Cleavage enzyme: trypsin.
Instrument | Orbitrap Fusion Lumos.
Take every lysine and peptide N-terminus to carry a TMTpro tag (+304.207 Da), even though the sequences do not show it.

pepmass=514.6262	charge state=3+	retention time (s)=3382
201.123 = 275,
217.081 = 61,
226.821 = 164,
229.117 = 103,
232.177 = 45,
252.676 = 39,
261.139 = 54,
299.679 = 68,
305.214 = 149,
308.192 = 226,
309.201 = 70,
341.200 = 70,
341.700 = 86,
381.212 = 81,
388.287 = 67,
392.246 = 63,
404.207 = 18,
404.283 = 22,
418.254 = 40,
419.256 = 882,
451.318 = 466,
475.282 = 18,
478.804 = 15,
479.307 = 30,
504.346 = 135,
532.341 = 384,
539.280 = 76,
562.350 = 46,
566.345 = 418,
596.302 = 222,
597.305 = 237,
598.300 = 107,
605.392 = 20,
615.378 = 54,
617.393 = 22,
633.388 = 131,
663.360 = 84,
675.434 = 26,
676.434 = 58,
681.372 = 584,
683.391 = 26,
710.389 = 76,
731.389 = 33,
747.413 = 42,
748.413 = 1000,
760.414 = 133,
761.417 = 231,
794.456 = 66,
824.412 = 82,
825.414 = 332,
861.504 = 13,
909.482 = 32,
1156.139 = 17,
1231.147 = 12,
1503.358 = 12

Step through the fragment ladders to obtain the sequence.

Neutral precursor mass: 1540.857 Da, from m/z 514.6262 at charge 3+.

Series: y; read from: C-terminus; start: water plus a proton (19.018):
y1 451.318: +432.300 = K(+304.21)
y2 566.345: +115.027 = D
y3 681.372: +115.027 = D
y4 794.456: +113.084 = L/I
y5 909.482: +115.026 = D
From the last y ion up to MH+: 632.38 = an unassigned stretch

b ions in order from the N-terminus, measured from a proton (1.007):
b1 419.256: +418.249 = N with the terminal +304.21
b2 532.341: +113.085 = L/I
b3 633.388: +101.047 = T
b4 748.413: +115.025 = D
b5 861.504: +113.091 = L/I
Beyond the last b ion, up to the whole peptide (MH+, less water): 662.35 = an unassigned stretch

Assigned peptide NITDIDDK, theoretical mass 1540.859 Da. Caveat: nothing in these steps tells L from I.

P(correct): 0.99
Explained peaks: 201.123 (internal DI-CO); 217.081 (internal TD); 229.117 (internal DI); 305.214 (intact tag); 419.256 (b1); 451.318 (y1); 504.346 (a2); 532.341 (b2); 566.345 (y2); 605.392 (a3); 615.378 (b3-H2O); 633.388 (b3); 663.360 (y3-H2O); 681.372 (y3); 731.389 (b4-NH3); 748.413 (b4); 794.456 (y4); 861.504 (b5); 909.482 (y5)